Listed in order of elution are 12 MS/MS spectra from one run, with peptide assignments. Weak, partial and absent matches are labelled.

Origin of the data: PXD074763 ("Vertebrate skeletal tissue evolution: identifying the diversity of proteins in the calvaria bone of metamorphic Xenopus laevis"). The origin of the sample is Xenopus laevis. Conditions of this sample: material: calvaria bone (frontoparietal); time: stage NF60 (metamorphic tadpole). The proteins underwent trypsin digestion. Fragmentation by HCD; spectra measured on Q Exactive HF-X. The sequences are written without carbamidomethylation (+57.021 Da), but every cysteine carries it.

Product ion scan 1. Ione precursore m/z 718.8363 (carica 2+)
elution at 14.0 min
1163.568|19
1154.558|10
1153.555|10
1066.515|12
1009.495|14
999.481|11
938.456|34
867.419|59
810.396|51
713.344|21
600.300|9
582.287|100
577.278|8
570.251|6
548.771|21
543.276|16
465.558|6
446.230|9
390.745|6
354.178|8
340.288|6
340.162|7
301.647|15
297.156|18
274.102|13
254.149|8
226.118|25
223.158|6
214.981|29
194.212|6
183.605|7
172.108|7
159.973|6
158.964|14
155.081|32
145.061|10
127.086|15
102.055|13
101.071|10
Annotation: 543.276 = y5 | 600.300 = y6 | 713.344 = y7 | 810.396 = y8 | 867.419 = y9 | 938.456 = y10 | 1009.495 = y11 | 1066.515 = y12 | 1163.568 = y13 | 582.287 = y13^2 | 145.061 = b2 | 274.102 = b3 | 570.251 = b7 | 127.086 = internal PG-CO | 155.081 = internal PG | 226.118 = internal PGA | 297.156 = internal PGAA | 354.178 = internal PGAAG | 102.055 = imm E
Proposed peptides:
* SGEPGAAGPP[+15.9949]GPP[+15.9949]GEK (75%)

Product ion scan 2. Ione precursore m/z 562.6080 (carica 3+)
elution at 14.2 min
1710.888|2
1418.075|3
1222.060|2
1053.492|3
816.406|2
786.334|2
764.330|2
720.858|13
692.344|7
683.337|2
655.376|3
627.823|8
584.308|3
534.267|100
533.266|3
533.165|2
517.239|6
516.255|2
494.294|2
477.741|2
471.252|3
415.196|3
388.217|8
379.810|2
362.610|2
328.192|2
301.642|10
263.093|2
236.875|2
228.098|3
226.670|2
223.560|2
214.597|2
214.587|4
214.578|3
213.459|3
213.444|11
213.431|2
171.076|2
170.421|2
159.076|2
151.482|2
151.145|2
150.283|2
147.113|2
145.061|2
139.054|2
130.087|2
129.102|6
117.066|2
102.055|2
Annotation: 147.113 = y1 | 388.217 = y4 | 655.376 = y7 | 328.192 = y7^2 | 477.741 = y10^2 | 584.308 = y12^2 | 627.823 = y13^2 | 692.344 = y14^2 | 720.858 = y15^2 | 145.061 = b2 | 129.102 = y1-H2O | 130.087 = y1-NH3 | 683.337 = y14-H2O^2 | 228.098 = b3-H2O | 117.066 = a2 | 102.055 = imm E
Proposed peptides:
* GSTGESGRP[+15.9949]GEPGLP[+15.9949]GAK (65%)

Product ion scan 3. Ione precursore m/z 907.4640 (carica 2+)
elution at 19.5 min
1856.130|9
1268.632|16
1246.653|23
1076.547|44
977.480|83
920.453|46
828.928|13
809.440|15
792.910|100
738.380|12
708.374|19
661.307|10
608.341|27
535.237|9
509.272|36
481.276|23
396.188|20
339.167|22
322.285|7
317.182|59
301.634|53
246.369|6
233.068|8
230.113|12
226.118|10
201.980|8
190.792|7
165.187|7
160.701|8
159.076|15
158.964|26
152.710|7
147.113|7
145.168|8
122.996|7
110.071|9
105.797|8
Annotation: 147.113 = y1 | 317.182 = y3 | 920.453 = y10 | 977.480 = y11 | 1076.547 = y12 | 1246.653 = y14 | 792.910 = y18^2 | 159.076 = b2 | 230.113 = b3 | 738.380 = b9 | 226.118 = internal GPA | 339.167 = internal AP[+15.9949]GP | 396.188 = internal P[+15.9949]GPAG | 509.272 = internal P[+15.9949]GPAGI | 110.071 = imm H
Proposed peptides:
* TGAP[+15.9949]GPAGIVGPGGPTGHP[+15.9949]GK (35%)

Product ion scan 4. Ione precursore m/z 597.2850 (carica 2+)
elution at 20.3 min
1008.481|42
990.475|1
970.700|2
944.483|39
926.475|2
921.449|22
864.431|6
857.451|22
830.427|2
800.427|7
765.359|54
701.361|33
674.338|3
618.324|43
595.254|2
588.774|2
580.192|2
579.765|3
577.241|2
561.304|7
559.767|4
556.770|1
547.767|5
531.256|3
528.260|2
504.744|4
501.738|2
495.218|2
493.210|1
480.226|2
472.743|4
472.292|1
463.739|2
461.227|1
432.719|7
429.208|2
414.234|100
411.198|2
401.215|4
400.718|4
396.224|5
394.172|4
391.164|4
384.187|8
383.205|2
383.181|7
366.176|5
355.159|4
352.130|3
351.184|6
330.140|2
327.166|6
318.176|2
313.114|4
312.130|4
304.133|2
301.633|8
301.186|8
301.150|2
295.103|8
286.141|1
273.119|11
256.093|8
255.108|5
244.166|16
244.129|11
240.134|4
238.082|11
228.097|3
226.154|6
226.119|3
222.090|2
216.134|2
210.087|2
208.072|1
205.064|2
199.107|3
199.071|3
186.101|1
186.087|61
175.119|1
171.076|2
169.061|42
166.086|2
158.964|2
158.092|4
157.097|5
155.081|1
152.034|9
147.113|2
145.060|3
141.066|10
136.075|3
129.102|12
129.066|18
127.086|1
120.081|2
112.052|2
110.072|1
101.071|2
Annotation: 147.113 = y1 | 244.166 = y2 | 301.186 = y3 | 414.234 = y4 | 561.304 = y5 | 618.324 = y6 | 765.359 = y7 | 383.181 = y7^2 | 864.431 = y8 | 432.719 = y8^2 | 921.449 = y9 | 461.227 = y9^2 | 1008.481 = y10 | 504.744 = y10^2 | 186.087 = b2 | 273.119 = b3 | 330.140 = b4 | 429.208 = b5 | 129.102 = y1-H2O | 226.154 = y2-H2O | 396.224 = y4-H2O | 301.150 = y6-NH3^2 | 701.361 = y7-CH4SO | 351.184 = y7-CH4SO^2 | 800.427 = y8-CH4SO | 400.718 = y8-CH4SO^2 | 857.451 = y9-CH4SO | 944.483 = y10-CH4SO | 990.475 = y10-H2O | 472.743 = y10-CH4SO^2 | 559.767 = y11-H2O^2 | 169.061 = b2-NH3 | 255.108 = b3-H2O | 256.093 = b3-NH3 | 312.130 = b4-H2O | 313.114 = b4-NH3 | 411.198 = b5-H2O | 158.092 = a2 | 401.215 = a5 | 588.774 = prec-NH3^2 | 127.086 = internal GP-CO | 145.060 = internal SG | 155.081 = internal GP | 157.097 = internal GV | 171.076 = internal P[+15.9949]G | 205.064 = internal M[+15.9949]G | 226.119 = internal SGV-H2O | 244.129 = internal SGV | 304.133 = internal GVM[+15.9949] | 352.130 = internal M[+15.9949]GF | 391.164 = internal SGVM[+15.9949] | 101.071 = imm Q | 120.081 = imm F
Proposed peptides:
* GQSGVM[+15.9949]GFP[+15.9949]GPK (90%)
PTMs: oxidation on M6 and oxidation on P9; Formula: C51H80N14O17S; Share of listed intensity explained: 80%; Bonds covered: 10 of 11

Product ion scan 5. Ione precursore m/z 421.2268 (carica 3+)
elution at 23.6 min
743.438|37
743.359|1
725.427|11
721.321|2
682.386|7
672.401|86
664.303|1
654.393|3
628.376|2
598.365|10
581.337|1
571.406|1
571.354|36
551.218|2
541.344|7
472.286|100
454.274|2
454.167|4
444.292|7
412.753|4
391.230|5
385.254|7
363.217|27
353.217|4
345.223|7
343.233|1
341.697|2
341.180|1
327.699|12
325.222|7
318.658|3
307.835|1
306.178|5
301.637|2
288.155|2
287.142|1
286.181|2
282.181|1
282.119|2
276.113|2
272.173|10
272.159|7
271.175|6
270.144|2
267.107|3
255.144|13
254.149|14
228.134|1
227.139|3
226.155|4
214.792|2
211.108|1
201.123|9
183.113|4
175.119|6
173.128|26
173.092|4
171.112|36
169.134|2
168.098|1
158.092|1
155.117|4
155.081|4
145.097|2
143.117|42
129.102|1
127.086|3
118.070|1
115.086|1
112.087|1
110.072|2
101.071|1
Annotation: 175.119 = y1 | 345.223 = y3 | 444.292 = y4 | 541.344 = y5 | 271.175 = y5^2 | 598.365 = y6 | 282.119 = b3 | 454.167 = b5 | 551.218 = b6 | 276.113 = b6^2 | 664.303 = b7 | 721.321 = b8 | 158.092 = y1-NH3 | 581.337 = y6-NH3 | 267.107 = b6-H2O^2 | 110.072 = imm H | 112.087 = imm R-NH3
Proposed peptides:
* SGHN[+0.9840]GPIGPVGLR (90%)
PTMs: deamidation on N4; Formula: C54H88N18O17; Share of listed intensity explained: 10%; Bonds covered: 8 of 12

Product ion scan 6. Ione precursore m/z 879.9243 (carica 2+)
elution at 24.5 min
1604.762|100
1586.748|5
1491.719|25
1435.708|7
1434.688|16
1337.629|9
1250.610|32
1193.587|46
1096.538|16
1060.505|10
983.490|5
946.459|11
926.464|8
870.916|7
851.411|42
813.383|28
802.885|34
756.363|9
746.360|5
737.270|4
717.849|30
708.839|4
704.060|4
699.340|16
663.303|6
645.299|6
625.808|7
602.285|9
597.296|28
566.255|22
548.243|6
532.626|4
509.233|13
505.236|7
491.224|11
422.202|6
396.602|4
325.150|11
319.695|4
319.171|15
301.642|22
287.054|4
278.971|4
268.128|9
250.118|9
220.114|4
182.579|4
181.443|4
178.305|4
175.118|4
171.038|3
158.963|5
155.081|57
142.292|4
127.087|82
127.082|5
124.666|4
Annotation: 175.118 = y1 | 319.171 = y3 | 505.236 = y5 | 602.285 = y6 | 699.340 = y7 | 756.363 = y8 | 813.383 = y9 | 926.464 = y10 | 983.490 = y11 | 1096.538 = y12 | 1193.587 = y13 | 597.296 = y13^2 | 1250.610 = y14 | 625.808 = y14^2 | 1337.629 = y15 | 1434.688 = y16 | 717.849 = y16^2 | 1491.719 = y17 | 746.360 = y17^2 | 1604.762 = y18 | 802.885 = y18^2 | 851.411 = y19^2 | 155.081 = b2 | 268.128 = b3 | 325.150 = b4 | 422.202 = b5 | 509.233 = b6 | 566.255 = b7 | 663.303 = b8 | 946.459 = b11 | 1060.505 = b13 | 708.839 = y16-H2O^2 | 1586.748 = y18-H2O | 250.118 = b3-H2O | 491.224 = b6-H2O | 548.243 = b7-H2O | 645.299 = b8-H2O | 127.087 = a2 | 870.916 = prec-H2O^2
Proposed peptides:
* GPP[+15.9949]GPSGPP[+15.9949]GLGGPPGESGR (90%)
PTMs: oxidation on P3 and oxidation on P9; Formula: C74H115N23O27; Share of listed intensity explained: 89%; Bonds covered: 17 of 19

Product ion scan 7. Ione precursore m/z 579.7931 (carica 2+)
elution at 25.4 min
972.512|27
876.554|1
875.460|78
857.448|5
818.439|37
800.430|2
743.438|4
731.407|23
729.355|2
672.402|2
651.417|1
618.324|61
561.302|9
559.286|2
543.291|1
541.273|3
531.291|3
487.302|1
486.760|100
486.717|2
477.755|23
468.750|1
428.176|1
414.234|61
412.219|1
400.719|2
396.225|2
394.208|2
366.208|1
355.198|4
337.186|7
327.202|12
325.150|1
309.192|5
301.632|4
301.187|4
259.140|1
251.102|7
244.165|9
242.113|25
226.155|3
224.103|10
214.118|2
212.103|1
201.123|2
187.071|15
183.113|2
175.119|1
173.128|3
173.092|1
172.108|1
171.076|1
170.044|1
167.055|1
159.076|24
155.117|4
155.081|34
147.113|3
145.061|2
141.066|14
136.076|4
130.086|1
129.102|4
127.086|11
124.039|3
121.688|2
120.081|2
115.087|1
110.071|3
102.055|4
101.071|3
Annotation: 147.113 = y1 | 244.165 = y2 | 301.187 = y3 | 414.234 = y4 | 561.302 = y5 | 618.324 = y6 | 731.407 = y7 | 366.208 = y7^2 | 818.439 = y8 | 875.460 = y9 | 972.512 = y10 | 486.760 = y10^2 | 187.071 = b2 | 428.176 = b5 | 129.102 = y1-H2O | 130.086 = y1-NH3 | 226.155 = y2-H2O | 396.225 = y4-H2O | 800.430 = y8-H2O | 400.719 = y8-H2O^2 | 857.448 = y9-H2O | 477.755 = y10-H2O^2 | 159.076 = a2 | 127.086 = internal PG-CO | 145.061 = internal GS | 155.081 = internal PG | 171.076 = internal P[+15.9949]G | 173.128 = internal SI-CO | 183.113 = internal SI-H2O | 201.123 = internal SI | 224.103 = internal PGS-H2O | 242.113 = internal PGS | 355.198 = internal PGSI | 412.219 = internal PGSIG | 559.286 = internal PGSIGF | 102.055 = imm E | 120.081 = imm F
Proposed peptides:
* GEPGSIGFP[+15.9949]GPK (90%)
PTMs: oxidation on P9; Formula: C52H79N13O17; Share of listed intensity explained: 85%; Bonds covered: 10 of 11

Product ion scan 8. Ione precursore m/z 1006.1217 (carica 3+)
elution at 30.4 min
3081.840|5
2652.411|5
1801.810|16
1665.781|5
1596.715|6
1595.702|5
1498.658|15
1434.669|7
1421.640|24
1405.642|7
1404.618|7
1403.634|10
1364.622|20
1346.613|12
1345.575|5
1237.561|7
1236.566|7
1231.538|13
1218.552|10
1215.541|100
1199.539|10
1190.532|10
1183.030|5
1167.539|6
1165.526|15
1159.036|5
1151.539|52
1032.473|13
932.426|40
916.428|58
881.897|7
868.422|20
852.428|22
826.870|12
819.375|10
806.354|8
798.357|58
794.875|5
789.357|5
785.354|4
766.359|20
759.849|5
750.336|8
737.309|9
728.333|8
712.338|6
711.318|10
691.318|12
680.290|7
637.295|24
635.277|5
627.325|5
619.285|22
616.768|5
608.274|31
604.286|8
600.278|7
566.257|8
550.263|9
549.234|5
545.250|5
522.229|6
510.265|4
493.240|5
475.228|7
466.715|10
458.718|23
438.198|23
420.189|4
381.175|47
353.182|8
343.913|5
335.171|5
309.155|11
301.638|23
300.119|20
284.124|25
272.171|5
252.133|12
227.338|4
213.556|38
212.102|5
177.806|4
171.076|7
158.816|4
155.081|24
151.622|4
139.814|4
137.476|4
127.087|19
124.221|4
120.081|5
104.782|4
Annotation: 272.171 = y2 | 604.286 = y6 | 691.318 = y7 | 819.375 = y9 | 916.428 = y10 | 458.718 = y10^2 | 1215.541 = y13 | 608.274 = y13^2 | 1498.658 = y16 | 1595.702 = y17 | 798.357 = y17^2 | 826.870 = y18^2 | 1190.532 = y25^2 | 155.081 = b2 | 252.133 = b3 | 309.155 = b4 | 493.240 = b6 | 550.263 = b7 | 637.295 = b8 | 750.336 = b9 | 1032.473 = b12 | 1236.566 = b14 | 1364.622 = b15 | 1421.640 = b16 | 1801.810 = b20 | 852.428 = y10-CH4SO | 1151.539 = y13-CH4SO | 766.359 = y17-CH4SO^2 | 794.875 = y18-CH4SO^2 | 881.897 = y19-H2O^2 | 475.228 = b6-H2O | 619.285 = b8-H2O | 789.357 = b10-H2O | 1218.552 = b14-H2O | 1346.613 = b15-H2O | 1403.634 = b16-H2O | 1404.618 = b16-NH3 | 127.087 = a2 | 171.076 = internal P[+15.9949]G | 284.124 = internal PGE | 300.119 = internal GEP[+15.9949] | 381.175 = internal PPGE | 600.278 = internal P[+15.9949]GPQGF | 120.081 = imm F | 1237.561 = b14 iso1 | 1596.715 = y17 iso1
Proposed peptides:
* GPPGPSGSP[+15.9949]GPQGFQGPPGEP[+15.9949]GEPGASGAM[+15.9949]GPR (50%)
* GPPGPSGSP[+15.9949]GPQGFQGPPGEPGEP[+15.9949]GASGAM[+15.9949]GPR (20%)

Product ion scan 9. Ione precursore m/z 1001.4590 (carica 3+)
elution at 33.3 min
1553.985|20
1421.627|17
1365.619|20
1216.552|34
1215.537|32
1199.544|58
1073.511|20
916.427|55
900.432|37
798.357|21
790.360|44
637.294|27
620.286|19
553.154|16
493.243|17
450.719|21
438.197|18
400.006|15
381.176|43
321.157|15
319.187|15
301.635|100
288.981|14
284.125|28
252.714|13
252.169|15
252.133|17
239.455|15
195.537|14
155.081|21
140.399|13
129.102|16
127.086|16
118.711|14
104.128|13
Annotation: 916.427 = y10 | 1199.544 = y13 | 790.360 = y17^2 | 155.081 = b2 | 252.133 = b3 | 493.243 = b6 | 637.294 = b8 | 1421.627 = b16 | 127.086 = a2 | 284.125 = internal PGE | 381.176 = internal PPGE | 438.197 = internal PGEPG
Proposed peptides:
* GPPGPSGSP[+15.9949]GPQGFQGPPGEPGEPGSSGAMGPR with an M+2 precursor (40%)
* GPPGPSGSPGPQGFQGPP[+15.9949]GEPGEPGSSGAMGPR with an M+2 precursor (15%)

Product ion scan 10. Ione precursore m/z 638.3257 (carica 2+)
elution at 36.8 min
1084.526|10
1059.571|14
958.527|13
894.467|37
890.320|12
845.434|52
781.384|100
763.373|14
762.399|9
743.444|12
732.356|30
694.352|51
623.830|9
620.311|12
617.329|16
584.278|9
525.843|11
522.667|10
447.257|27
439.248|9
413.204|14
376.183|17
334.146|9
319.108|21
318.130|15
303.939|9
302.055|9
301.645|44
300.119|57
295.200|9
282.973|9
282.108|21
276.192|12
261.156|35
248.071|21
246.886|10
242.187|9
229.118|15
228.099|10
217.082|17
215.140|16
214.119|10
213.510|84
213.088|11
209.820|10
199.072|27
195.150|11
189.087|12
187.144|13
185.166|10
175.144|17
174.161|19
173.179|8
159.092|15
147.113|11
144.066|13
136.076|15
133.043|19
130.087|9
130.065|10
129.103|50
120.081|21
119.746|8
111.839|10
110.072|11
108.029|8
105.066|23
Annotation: 147.113 = y1 | 261.156 = y2 | 376.183 = y3 | 617.329 = y5 | 732.356 = y6 | 845.434 = y7 | 958.527 = y8 | 1059.571 = y9 | 217.082 = b2 | 318.130 = b3 | 129.103 = y1-H2O | 130.087 = y1-NH3 | 199.072 = b2-H2O | 300.119 = b3-H2O | 413.204 = b4-H2O | 189.087 = a2
Proposed peptides:
* DTTLLDLQN[+0.9840]NK (95%)
PTMs: deamidation on N9; Formula: C53H90N14O22; Share of listed intensity explained: 30%; Bonds covered: 8 of 10

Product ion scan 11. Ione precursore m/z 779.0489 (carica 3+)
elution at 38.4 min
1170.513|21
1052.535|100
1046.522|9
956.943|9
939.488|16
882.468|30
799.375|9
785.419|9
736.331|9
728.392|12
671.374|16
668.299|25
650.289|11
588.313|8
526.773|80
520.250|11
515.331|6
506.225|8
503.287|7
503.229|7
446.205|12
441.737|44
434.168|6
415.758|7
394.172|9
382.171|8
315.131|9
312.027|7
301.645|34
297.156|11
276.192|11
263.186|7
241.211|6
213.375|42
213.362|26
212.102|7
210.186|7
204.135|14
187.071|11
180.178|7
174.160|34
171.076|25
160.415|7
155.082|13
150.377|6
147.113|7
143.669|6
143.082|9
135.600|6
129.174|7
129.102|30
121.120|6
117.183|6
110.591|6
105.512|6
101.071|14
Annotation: 147.113 = y1 | 204.135 = y2 | 503.287 = y5 | 671.374 = y7 | 728.392 = y8 | 785.419 = y9 | 882.468 = y10 | 441.737 = y10^2 | 939.488 = y11 | 1052.535 = y12 | 526.773 = y12^2 | 187.071 = b2 | 315.131 = b3 | 668.299 = b8 | 1170.513 = b13 | 129.102 = y1-H2O | 650.289 = b8-H2O | 143.082 = internal P[+15.9949]G-CO | 155.082 = internal GP | 171.076 = internal P[+15.9949]G | 212.102 = internal GPG | 297.156 = internal PAGA | 382.171 = internal P[+15.9949]GPGG | 446.205 = internal P[+15.9949]GFQ | 101.071 = imm Q
Proposed peptides:
* GEQGPAGAP[+15.9949]GFQGLP[+15.9949]GPGGPAGELGK (70%)

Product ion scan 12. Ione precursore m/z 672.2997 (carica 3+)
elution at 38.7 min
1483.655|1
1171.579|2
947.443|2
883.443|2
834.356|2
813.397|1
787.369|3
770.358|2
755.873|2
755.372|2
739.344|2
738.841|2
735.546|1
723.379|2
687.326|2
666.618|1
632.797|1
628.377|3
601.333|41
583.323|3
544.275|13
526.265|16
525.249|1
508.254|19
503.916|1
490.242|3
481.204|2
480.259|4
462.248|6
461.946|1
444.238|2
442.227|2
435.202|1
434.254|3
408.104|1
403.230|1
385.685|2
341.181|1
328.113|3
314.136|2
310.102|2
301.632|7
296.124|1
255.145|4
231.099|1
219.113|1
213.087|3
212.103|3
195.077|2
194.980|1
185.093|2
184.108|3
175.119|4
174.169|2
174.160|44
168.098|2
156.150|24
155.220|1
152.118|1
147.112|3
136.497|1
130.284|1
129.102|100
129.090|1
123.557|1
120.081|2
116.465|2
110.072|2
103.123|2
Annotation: 175.119 = y1 | 403.230 = y3 | 687.326 = y5 | 834.356 = y6 | 947.443 = y7 | 738.841 = y12^2 | 787.369 = y13^2 | 212.103 = b2 | 770.358 = y6-CH4SO | 883.443 = y7-CH4SO | 755.372 = y13-CH4SO^2 | 195.077 = b2-NH3 | 310.102 = b3-NH3 | 184.108 = a2 | 666.618 = prec-NH3^3 | 110.072 = imm H | 739.344 = y12^2 iso1 | 755.873 = y13-CH4SO^2 iso1
Proposed peptides:
* NPDDPDTVDVIM[+15.9949]HM[+15.9949]LDR (35%)